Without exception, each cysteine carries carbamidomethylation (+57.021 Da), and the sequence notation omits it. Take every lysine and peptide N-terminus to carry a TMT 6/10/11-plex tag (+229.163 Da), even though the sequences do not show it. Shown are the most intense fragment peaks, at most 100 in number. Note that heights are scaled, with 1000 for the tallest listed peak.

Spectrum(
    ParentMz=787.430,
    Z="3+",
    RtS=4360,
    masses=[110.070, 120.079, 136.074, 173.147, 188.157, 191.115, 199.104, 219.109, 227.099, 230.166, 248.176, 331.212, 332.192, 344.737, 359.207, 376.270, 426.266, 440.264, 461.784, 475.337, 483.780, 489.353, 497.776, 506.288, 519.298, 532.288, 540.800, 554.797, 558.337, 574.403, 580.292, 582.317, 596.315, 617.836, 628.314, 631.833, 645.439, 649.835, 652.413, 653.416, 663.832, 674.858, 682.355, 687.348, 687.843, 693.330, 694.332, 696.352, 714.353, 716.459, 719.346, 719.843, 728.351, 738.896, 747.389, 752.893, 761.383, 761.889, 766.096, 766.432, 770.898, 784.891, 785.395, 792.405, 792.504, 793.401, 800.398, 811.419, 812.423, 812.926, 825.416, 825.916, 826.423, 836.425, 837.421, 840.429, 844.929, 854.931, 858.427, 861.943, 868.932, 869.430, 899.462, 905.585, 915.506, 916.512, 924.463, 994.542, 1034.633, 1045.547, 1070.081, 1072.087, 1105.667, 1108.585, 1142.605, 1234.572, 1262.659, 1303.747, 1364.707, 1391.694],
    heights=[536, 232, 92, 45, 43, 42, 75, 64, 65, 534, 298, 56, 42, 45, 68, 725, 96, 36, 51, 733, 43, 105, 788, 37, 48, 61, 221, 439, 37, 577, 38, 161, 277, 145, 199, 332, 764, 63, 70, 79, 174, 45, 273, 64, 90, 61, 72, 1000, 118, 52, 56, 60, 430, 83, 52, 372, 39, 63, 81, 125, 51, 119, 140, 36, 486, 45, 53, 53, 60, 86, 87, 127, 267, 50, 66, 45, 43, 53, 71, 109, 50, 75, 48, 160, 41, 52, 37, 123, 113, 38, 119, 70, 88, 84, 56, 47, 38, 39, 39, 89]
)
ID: EKYDNM(+15.99)AELFAVVK (prob. 99%)
PTMs: oxidation on M6
Molecular formula: C99[13C]12H177N20[15N]3O30S
Monoisotopic mass: 2359.3066 Da
Explained intensity: 52%
Bonds covered: 13 of 13
Protein match: Vacuolar protein sorting-associated protein 28 homolog (Vps28, Q9D1C8)
Observed mass: 2359.268 Da
Order not fixed by the main ion series: none
Labelled peaks:
b4(2+)	497.776
y4	645.439
y2	475.337
y1	376.270
y3	574.403
cleaved tag	230.166
y5	792.504
b5(2+)	554.797
b8(2+)	728.351
immonium F	120.079
b6(2+)	628.314
b7(2+)	663.832
y6	905.585
b9(2+) isotope	785.395
prec-CH4SO(3+) isotope	766.432
b4	994.542
b9(2+)	784.891
y7	1034.633
immonium Y	136.074
b8-CH4SO	1391.694
y8	1105.667
b5	1108.585
prec-CH4SO(3+)	766.096
b10(2+)	858.427
b1	359.207
internal FA	219.109
b8-NH3(2+)	719.843
a1	331.212
b8-H2O(2+)	719.346
b2	716.459
internal LFA	332.192
internal FA-CO	191.115
b7-CH4SO	1262.659
b3(2+)	440.264

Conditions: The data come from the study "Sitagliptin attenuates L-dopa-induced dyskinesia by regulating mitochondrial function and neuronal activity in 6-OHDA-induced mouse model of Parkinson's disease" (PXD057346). The sample material stems from Mus musculus. Experimental condition: run type: fraction series; material: striatum; mixed conditions: vehicle + L-dopa and sitagliptin + L-dopa; fraction: fraction 03. The proteins had been digested by trypsin. The measurements used Orbitrap Exploris 240 as the mass spectrometer and HCD for fragmentation.